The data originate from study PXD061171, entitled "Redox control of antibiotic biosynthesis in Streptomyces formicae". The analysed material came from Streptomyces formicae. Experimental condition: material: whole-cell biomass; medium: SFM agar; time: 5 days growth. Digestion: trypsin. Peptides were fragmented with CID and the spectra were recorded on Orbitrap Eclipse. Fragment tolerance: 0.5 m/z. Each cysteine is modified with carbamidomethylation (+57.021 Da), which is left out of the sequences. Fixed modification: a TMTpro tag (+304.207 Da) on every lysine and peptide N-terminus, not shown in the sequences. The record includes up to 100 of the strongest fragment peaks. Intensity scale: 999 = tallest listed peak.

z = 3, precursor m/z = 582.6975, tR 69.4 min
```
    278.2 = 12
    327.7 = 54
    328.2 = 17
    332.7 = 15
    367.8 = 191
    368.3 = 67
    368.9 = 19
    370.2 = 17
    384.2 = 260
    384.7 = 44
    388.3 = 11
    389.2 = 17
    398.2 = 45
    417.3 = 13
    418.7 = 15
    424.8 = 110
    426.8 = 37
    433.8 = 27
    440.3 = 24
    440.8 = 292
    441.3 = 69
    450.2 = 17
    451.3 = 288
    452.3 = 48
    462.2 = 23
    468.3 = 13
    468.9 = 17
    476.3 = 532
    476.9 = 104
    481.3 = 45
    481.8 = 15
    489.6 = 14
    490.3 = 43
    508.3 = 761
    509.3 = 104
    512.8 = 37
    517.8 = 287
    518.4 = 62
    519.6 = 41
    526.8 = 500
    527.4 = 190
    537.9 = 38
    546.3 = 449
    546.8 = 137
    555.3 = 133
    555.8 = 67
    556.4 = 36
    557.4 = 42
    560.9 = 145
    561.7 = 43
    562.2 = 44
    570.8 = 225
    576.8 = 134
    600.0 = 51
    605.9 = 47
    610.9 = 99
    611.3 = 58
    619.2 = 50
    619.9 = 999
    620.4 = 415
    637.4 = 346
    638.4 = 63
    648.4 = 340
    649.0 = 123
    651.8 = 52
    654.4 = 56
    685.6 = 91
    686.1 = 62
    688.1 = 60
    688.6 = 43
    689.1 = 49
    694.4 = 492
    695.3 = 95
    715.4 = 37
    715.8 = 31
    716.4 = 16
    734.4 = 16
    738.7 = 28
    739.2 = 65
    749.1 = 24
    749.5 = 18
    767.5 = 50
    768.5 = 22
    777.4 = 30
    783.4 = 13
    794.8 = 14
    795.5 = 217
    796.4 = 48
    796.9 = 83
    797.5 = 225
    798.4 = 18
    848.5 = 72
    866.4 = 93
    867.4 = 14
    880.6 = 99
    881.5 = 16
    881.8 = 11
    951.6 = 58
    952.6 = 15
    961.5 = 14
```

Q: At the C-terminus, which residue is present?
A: Lysine (K)

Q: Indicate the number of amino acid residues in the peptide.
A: Its length is 11 residues.

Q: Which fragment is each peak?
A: 451.3 (y1 +K); 508.3 (y2 +G); 637.4 (y3 +E); 694.4 (y4 +G); 795.5 (y5 +T); 398.2 (y5²⁺); 866.4 (y6 +A); 433.8 (y6²⁺); 546.8 (y8²⁺ +LL); 654.4 (b3 +HLV); 767.5 (b4 +L); 384.2 (b4²⁺); 880.6 (b5 +L); 440.8 (b5²⁺); 951.6 (b6 +A); 476.3 (b6²⁺); 526.8 (b7²⁺ +T); 619.9 (b9²⁺ +GE); 648.4 (b10²⁺ +G); 424.8 (y6-H2O²⁺); 517.8 (b7-H2O²⁺); 610.9 (b9-H2O²⁺); 527.4 (a2); 555.3 (b2 or b8²⁺); 576.8 (prec-H2O³⁺); 452.3 (y1+i); 509.3 (y2+i); 638.4 (y3+i); 695.3 (y4+i); 768.5 (b4+i); 796.4 (y5+i); 867.4 (y6+i); 881.5 (b5+i); 952.6 (b6+i)

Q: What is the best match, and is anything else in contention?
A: HLVLLATGEGK
Chance of being right: 99%